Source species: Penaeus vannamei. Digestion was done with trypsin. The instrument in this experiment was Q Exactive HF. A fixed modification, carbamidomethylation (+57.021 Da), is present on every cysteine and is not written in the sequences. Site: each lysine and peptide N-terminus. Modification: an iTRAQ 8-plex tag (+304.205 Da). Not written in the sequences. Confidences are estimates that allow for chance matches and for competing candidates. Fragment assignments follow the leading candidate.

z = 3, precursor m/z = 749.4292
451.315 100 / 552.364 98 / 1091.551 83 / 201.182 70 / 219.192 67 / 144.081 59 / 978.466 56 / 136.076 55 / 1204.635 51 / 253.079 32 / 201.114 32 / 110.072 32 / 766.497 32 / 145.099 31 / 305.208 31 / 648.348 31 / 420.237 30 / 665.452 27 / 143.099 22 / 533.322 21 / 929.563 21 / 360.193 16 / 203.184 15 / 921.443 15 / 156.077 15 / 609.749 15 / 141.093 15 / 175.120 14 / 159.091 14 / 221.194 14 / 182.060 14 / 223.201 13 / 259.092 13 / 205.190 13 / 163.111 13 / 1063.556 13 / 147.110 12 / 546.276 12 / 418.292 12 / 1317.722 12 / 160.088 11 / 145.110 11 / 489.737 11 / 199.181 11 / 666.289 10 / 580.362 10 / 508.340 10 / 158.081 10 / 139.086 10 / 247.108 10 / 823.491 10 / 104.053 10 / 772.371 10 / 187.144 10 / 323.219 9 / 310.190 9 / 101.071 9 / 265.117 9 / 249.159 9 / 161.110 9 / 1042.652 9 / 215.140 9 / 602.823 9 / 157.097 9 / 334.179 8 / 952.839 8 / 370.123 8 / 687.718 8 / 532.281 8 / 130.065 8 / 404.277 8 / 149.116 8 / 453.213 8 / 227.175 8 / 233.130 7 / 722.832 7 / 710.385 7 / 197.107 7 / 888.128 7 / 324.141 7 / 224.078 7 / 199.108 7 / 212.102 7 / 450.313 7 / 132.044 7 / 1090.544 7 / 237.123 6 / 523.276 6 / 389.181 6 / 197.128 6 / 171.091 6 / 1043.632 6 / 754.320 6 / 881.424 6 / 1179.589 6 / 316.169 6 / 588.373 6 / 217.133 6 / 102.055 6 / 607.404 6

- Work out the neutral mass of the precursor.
  The neutral mass is 2245.266 Da, from (m/z − 1.00728) × 3.

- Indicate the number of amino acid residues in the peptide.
  It contains 15 residues.

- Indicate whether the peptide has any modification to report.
  The answer is yes: deamidation on N3.

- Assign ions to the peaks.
  136.08 = imm Y, 420.24 = b1, 451.32 = y1, 533.32 = b2, 552.36 = y2, 648.35 = b3, 665.45 = y3, 766.50 = y4, 921.44 = b6, 929.56 = y5, 978.47 = b7, 1042.65 = y6, 1063.56 = a8, 1091.55 = b8, 1204.64 = b9, 1317.72 = b10

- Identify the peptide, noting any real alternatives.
  DIN[+0.9840]TGDGIIIYTITK (near certain)

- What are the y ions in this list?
  y1, y2, y3, y4, y5 and y6.

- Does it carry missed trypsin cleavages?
  No, none.

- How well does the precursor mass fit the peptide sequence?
  Calc. m/z 749.4295, error -0.4 ppm.

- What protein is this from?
  Proteasome subunit beta (C7M84_017290, A0A3R7SKK1), residues 204 to 218.